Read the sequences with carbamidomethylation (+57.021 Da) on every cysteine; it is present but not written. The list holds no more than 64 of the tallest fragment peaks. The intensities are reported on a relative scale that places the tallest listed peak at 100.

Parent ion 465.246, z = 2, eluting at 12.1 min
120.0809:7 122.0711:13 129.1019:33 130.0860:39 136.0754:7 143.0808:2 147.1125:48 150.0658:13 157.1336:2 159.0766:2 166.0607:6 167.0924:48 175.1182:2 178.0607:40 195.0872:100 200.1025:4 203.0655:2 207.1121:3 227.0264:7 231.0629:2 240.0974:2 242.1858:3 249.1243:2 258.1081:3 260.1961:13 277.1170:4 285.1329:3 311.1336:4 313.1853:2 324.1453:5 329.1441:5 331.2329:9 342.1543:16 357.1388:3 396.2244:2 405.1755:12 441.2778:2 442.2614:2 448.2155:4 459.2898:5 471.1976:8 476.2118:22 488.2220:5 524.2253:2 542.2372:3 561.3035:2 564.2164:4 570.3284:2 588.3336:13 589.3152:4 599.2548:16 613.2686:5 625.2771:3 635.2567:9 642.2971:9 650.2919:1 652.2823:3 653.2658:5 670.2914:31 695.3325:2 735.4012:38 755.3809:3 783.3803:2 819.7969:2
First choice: GHFEQAIK - 0.99
Modified residues: none; Chemical formula: C42H64N12O12; Monoisotopic mass: 928.4767 Da; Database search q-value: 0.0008; Taxon: Homo sapiens; Cleavage: one end was not made by the enzyme; Stretches of unproven order: G1-H2
Annotation:
147.1125: y1
260.1961: y2
331.2329: y3
459.2898: y4
588.3336: y5
735.4012: y6
195.0872: b2
342.1543: b3
471.1976: b4
599.2548: b5
670.2914: b6
783.3803: b7
129.1019: y1-18
130.0860: y1-17
242.1858: y2-18
441.2778: y4-18
442.2614: y4-17
570.3284: y5-18
324.1453: b3-18
652.2823: b6-18
653.2658: b6-17
167.0924: a2
642.2971: a6
755.3809: a7
200.1025: int(QA)
240.0974: int(EQ-18)
249.1243: int(FE-28)
258.1081: int(EQ)
277.1170: int(FE)
285.1329: int(HF)
311.1336: int(EQA-18)
313.1853: int(QAI)
329.1441: int(EQA)
405.1755: int(FEQ)
476.2118: int(FEQA)
542.2372: int(HFEQ)
120.0809: Imm-F

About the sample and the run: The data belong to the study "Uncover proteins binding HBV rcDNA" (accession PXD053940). Sample origin: Homo sapiens. Experimental condition: strain: HepG2-NTCP-K7; material: cell extract; time: 5 min; extract: streptavidin bead pull-down, urea elution. The digestion used trypsin. The fragmentation method was HCD, and the measurements were made on Orbitrap Exploris 480.